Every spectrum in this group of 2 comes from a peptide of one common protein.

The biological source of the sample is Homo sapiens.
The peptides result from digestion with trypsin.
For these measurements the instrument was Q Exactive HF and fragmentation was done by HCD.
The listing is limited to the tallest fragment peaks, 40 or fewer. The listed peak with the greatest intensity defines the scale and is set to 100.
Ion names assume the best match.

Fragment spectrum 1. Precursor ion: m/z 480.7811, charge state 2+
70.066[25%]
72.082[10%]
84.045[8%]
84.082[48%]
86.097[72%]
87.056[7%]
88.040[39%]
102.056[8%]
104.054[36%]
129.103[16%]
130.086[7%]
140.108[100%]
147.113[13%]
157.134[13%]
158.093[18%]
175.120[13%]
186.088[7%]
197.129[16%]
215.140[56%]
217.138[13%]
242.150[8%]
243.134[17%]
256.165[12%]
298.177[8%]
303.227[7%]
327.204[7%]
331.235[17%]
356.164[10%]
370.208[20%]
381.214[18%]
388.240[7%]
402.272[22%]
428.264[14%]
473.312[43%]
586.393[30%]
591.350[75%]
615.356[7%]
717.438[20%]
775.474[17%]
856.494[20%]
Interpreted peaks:
- 147.113: y_1
- 381.214: y_3
- 591.350: y_5
- 775.474: y_6
- 388.240: y_6++
- 186.088: b_2
- 370.208: b_3
- 129.103: y_1-H2O
- 130.086: y_1-NH3
- 87.056: a_1
- 158.093: a_2
- 298.177: internal PLS
- 70.066: immonium P
- 84.082: immonium K-NH3
- 86.097: immonium L/I
ID: NAK[+56.0262]PLSFK, 90%

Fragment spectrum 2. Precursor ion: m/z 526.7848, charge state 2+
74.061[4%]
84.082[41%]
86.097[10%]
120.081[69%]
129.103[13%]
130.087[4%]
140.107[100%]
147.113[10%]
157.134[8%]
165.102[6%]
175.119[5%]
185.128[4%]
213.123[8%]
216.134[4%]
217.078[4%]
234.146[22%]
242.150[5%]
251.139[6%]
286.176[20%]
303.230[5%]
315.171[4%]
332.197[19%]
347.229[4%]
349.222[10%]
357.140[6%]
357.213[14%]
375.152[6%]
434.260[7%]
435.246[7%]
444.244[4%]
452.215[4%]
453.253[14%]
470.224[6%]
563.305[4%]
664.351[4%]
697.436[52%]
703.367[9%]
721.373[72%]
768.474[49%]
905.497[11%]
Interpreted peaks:
- 147.113: y_1
- 234.146: y_2
- 347.229: y_3
- 434.260: y_4
- 563.305: y_5
- 664.351: y_6
- 721.373: y_7
- 905.497: y_8
- 453.253: y_8++
- 332.197: b_2
- 129.103: y_1-H2O
- 130.087: y_1-NH3
- 216.134: y_2-H2O
- 703.367: y_7-H2O
- 444.244: y_8-H2O++
- 315.171: b_2-NH3
- 242.150: internal K[+56.0262]G
- 375.152: internal GTES
- 74.061: immonium T
- 84.082: immonium K-NH3
- 86.097: immonium L/I
- 120.081: immonium F
ID: FK[+56.0262]GTESISK, 90%

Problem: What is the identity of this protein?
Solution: Peptidyl-prolyl cis-trans isomerase FKBP3 (FKBP3, Q00688).

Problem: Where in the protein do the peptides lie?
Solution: FKGTESISK (72-80), NAKPLSFK (158-165).

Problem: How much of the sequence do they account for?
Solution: 17 of 224 residues (8%).